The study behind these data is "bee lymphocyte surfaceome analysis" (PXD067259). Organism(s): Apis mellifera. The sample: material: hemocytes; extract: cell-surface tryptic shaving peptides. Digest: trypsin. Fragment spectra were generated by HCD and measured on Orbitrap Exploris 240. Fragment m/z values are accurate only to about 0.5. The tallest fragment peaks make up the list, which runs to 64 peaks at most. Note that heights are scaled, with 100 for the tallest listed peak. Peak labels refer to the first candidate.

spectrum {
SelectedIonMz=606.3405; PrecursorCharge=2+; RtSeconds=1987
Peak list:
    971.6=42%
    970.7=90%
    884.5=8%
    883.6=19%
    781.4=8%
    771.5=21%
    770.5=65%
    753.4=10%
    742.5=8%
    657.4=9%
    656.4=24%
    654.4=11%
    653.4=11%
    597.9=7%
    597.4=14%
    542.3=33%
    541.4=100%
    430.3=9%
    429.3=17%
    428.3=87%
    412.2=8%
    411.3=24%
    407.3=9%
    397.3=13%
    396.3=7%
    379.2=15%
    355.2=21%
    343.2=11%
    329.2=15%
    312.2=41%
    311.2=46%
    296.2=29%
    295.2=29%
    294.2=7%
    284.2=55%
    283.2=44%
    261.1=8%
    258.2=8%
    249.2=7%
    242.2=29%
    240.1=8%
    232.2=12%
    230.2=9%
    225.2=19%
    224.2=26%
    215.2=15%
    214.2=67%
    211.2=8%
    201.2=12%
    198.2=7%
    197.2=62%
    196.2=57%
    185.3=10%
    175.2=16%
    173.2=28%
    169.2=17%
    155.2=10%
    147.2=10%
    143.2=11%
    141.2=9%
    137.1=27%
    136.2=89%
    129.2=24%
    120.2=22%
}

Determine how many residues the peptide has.
11 residues in total.

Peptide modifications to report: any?
Nope.

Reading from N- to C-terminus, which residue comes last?
R (arginine).

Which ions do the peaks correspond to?
- y1 +R, 175.2
- y2 +G, 232.2
- y4 +PV, 428.3
- y5 +L, 541.4
- y6 +D, 656.4
- y7 +N, 770.5
- y8 +I, 883.6
- y9 +S, 970.7
- b2 +QL, 242.2
- b3 +S, 329.2
- y4-NH3, 411.3
- y7-NH3, 753.4
- b2-H2O, 224.2
- b3-H2O, 311.2
- b6-H2O, 653.4
- a2, 214.2
- prec-H2O++, 597.4
- y4-NH3 13C, 412.2
- y4 13C, 429.3
- y5 13C, 542.3
- y6 13C, 657.4
- y7 13C, 771.5
- y8 13C, 884.5
- y9 13C, 971.6

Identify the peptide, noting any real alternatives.
QLSINDLPVGR 99%

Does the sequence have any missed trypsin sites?
No missed cleavages.

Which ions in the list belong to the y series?
y1, y2, y4, y5, y6, y7, y8 and y9.

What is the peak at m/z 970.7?
m/z 970.7, ion y9, the last 9 residues (SINDLPVGR), charge 1+.